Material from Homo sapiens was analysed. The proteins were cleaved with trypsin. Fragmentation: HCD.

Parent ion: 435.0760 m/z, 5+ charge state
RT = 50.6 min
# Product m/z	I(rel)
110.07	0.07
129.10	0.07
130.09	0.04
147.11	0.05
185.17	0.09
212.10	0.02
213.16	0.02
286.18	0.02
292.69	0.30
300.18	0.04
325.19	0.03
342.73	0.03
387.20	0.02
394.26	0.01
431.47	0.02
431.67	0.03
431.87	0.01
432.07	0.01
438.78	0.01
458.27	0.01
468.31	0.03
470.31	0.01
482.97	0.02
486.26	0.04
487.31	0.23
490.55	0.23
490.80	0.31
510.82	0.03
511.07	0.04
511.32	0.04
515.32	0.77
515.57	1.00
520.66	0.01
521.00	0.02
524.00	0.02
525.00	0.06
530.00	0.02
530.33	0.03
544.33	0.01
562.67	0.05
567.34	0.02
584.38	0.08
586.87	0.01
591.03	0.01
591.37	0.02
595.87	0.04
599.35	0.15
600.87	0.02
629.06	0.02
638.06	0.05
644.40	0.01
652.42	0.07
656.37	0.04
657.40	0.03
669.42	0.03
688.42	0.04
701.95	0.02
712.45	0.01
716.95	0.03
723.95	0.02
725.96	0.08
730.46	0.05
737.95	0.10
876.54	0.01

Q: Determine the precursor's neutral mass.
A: 2170.344 Da, where the mass equals 5 times (m/z − 1.00728).

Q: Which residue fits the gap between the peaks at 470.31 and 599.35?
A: The match is glutamate (E): gap 129.04, residue mass 129.04.

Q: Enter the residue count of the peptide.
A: Number of residues: 19.

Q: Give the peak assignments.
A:
- 147.11: y1+ +K
- 584.38: y5+
- 292.69: y5++
- 595.87: y10++
- 652.42: y11++ +L
- 701.95: y12++ +V
- 468.31: y12+++
- 730.46: y13++ +G
- 487.31: y13+++
- 525.00: y14+++ +I
- 213.16: b2+ +IV
- 470.31: b4+ +RT
- 599.35: b5+ +E
- 300.18: b5++
- 725.96: b13++
- 530.00: b14+++ +H
- 638.06: b17+++ +PNI
- 129.10: y1-H2O+
- 130.09: y1-NH3+
- 530.33: y9-H2O++
- 586.87: y10-H2O++
- 716.95: b13-H2O++
- 185.17: a2+
- 431.47: prec-H2O^5
- 431.67: prec-NH3^5
- 325.19: int. PNI
- 387.20: int. RTE
- 110.07: Imm-H
- 431.87: prec-NH3^5 isotope
- 432.07: prec-NH3^5 2nd isotope

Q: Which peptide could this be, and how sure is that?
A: IVRTEIGVLLRLSHPNIIK (very strong, 99%)

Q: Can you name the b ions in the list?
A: b2, b4, b5, b13, b14 and b17.

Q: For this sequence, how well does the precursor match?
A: The theoretical value, m/z 435.0736, yields a relative error of +5.6 ppm.